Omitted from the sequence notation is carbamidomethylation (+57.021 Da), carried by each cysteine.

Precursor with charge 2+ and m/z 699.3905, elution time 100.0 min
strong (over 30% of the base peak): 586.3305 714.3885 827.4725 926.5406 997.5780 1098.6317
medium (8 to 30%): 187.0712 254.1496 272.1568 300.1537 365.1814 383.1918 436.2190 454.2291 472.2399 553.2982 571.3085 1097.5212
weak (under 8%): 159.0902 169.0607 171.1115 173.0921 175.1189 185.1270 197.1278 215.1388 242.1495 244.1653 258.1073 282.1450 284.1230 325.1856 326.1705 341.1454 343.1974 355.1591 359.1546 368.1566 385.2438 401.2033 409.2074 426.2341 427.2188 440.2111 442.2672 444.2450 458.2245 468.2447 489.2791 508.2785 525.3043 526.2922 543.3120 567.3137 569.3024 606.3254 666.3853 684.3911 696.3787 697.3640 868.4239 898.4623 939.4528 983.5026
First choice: EGITAVIQPGGSIR, near certain, 99%
Formula: C60H104N18O20
Matched intensity: 81%
Bonds covered: 9 of 13
Protein: Bifunctional purine biosynthesis protein PurH (purH, O67775)
Position in protein: 468-481
Organism: Aquifex aeolicus
Stretches of unproven order: E1-G2, G10-I13
Peak assignments:
827.4725 → y8
586.3305 → y6
926.5406 → y9
714.3885 → y7
1098.6317 → y11
997.5780 → y10
454.2291 → b5-H2O
187.0712 → b2
383.1918 → b4-H2O
272.1568 → a3
472.2399 → b5
571.3085 → b6
553.2982 → b6-H2O
300.1537 → b3
444.2450 → a5
697.3640 → y7-NH3
543.3120 → a6
173.0921 → int(TA)
175.1189 → y1
401.2033 → b4
696.3787 → y7-H2O
385.2438 → int(ITAV)
569.3024 → y6-NH3
169.0607 → b2-H2O
215.1388 → int(IT)
282.1450 → b3-H2O
684.3911 → b7
489.2791 → y5
242.1495 → int(IQ)
343.1974 → int(GITA)
197.1278 → int(IT-H2O)
666.3853 → b7-H2O
171.1115 → int(GI)

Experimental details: Sampled organism(s): Aquifex aeolicus. Sample conditions: strain: VF5; material: cells; medium: SME mineral medium with thiosulfate under H2/CO2; time: late exponential phase; extract: total protein extract (5% SDS), S-Trap digestion. Digested with trypsin. Fragment spectra were generated by HCD and measured on Q Exactive.